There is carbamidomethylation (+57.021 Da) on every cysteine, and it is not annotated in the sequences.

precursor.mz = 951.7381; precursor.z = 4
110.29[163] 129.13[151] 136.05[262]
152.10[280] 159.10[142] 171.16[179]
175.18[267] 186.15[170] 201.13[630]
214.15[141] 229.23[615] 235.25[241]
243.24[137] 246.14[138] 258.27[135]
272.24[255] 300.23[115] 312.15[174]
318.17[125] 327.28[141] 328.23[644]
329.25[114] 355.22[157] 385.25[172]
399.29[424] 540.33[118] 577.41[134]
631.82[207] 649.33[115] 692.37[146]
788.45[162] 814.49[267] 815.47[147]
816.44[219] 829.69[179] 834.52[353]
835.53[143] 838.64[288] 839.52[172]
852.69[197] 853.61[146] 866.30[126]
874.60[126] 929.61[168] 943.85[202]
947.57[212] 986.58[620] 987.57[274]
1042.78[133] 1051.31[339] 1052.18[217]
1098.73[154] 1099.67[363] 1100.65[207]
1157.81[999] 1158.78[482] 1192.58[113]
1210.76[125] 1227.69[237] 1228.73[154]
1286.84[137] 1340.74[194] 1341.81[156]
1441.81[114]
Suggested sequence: DIVAIGCHGQTVWHEPTGVAPHTLQIGDNNQIVAR (high)
Modifications: only the fixed ones
Formula: C165H259N51O51S
Monoisotopic mass: 3802.8962 Da
Precursor error: +7.1 ppm
Backbone bonds with an ion: 14 of 34
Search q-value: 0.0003
Protein match: Anhydro-N-acetylmuramic acid kinase (anmK, Q8X644)
Location: 90-124
Protein's organism: Escherichia coli
Order taken from the database: D1-I2, I5-E15, P16-A20, P21-H22, N29-V33
Annotated peaks: {"328.23": "b_3", "201.13": "a_2", "986.58": "y_9", "229.23": "b_2", "399.29": "b_4", "1099.67": "y_10", "1051.31": "y_20^2", "838.64": "y_15^2", "987.57": "y_9 iso1", "175.18": "y_1", "814.49": "y_7", "1227.69": "y_11", "947.57": "p-18^4", "1100.65": "y_10 iso1", "852.69": "b_15^2", "1340.74": "y_12", "929.61": "y_8", "1341.81": "y_12 iso1", "1228.73": "y_11 iso1", "815.47": "y_7 iso1", "159.10": "immonium W", "327.28": "y_3-18", "246.14": "y_2", "1210.76": "b_34^3 or y_11-17", "300.23": "a_3", "1441.81": "y_13"}

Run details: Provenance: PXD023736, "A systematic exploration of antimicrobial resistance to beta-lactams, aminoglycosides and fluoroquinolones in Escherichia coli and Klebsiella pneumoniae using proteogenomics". Sample from Escherichia coli. Overnight Mueller-Hinton II broth cultures pelleted; lysis in deoxycholate buffer with heat and sonication, reduction, alkylation, acetone precipitation, trypsin digestion; nano-LC C18 90-min gradient, Orbitrap Fusion Lumos DDA, HCD with ion trap MS/MS. Recorded for this sample: material: cell pellet; medium: Mueller-Hinton II broth; time: overnight culture. The proteins underwent trypsin digestion. How were the spectra acquired? On Orbitrap Fusion Lumos, using HCD. MS2 resolution: low (0.5 m/z tolerance).